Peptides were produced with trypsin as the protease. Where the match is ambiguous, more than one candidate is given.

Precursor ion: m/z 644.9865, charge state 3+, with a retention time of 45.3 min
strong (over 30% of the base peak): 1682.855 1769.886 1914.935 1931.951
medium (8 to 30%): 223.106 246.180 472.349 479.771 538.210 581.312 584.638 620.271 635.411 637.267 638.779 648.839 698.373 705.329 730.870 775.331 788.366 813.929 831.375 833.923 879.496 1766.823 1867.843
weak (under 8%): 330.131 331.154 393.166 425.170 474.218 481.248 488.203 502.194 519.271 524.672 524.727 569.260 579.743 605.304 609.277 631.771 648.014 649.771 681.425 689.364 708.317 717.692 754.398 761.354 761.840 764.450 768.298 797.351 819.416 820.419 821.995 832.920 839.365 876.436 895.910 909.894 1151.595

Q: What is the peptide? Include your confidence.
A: YSGTEVKMDGTEYIIVK
Certainty: 0.99

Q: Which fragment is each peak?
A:
1682.86 → y15
1769.89 → y16
635.41 → y5
648.84 → y11++
538.21 → b5
223.11 → a2
246.18 → y2
698.37 → y12++
637.27 → b6
472.35 → y4
876.44 → y16-H2O++
519.27 → y9++
689.36 → y12-H2O++
832.92 → y15-H2O++
764.45 → y6
649.77 → b12++
754.40 → y13-NH3++